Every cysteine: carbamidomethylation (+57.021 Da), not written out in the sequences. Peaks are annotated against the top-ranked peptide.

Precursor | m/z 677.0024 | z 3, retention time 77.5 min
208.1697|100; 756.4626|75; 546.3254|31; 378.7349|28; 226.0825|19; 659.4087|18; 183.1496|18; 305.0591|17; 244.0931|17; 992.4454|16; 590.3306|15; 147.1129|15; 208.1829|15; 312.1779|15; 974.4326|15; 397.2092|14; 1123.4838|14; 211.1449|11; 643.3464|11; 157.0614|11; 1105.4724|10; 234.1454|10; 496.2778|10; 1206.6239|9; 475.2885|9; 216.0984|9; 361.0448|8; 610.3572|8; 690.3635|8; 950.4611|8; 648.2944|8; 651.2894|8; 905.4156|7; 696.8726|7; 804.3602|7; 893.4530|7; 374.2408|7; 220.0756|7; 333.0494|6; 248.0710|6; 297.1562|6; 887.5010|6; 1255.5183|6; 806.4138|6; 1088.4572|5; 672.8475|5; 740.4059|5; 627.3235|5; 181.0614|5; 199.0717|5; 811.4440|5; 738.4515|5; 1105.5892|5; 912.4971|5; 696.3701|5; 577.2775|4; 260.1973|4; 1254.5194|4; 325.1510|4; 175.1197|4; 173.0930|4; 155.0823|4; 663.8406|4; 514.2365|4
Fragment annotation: 147.11 is y1+ | 260.20 is y2+ | 374.24 is y3+ | 475.29 is y4+ | 546.33 is y5+ | 659.41 is y6+ | 756.46 is y7+ | 378.73 is y7++ | 887.50 is y8+ | 1206.62 is y11+ | 244.09 is b2+ | 738.45 is y7-H2O+ | 226.08 is b2-H2O+ | 325.15 is b3-H2O+ | 804.36 is b7-H2O+ | 905.42 is b8-H2O+ | 992.45 is b9-H2O+ | 1123.48 is b10-H2O+ | 1254.52 is b11-H2O+ | 1255.52 is b11-NH3+ | 216.10 is a2+ | 155.08 is int AT-H2O | 173.09 is int AT | 183.15 is int PL-CO | 211.14 is int PL | 610.36 is int PLATNL
Matches:
1) ENVDNLHTSMMPLATNLK as its M+1 isotope | 0.90
Mods: none
Chemical formula: C85H142N24O29S2
Theoretical neutral mass: 2026.9816 Da
Matched intensity: 48%
Cleavages seen: 10 of 17
From protein: Apolipoprotein A-IV (Apoa4, P06728)
Residues: 170-187
Species: Mus musculus
Measured neutral mass: 2027.985 Da (M+1 peak)

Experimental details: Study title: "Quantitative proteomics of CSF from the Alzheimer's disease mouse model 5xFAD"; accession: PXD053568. The sample analysed here came from Mus musculus. Sample conditions: material: cerebrospinal fluid. The protease here was trypsin. Fragmentation was carried out by HCD, with Q Exactive HF as the instrument.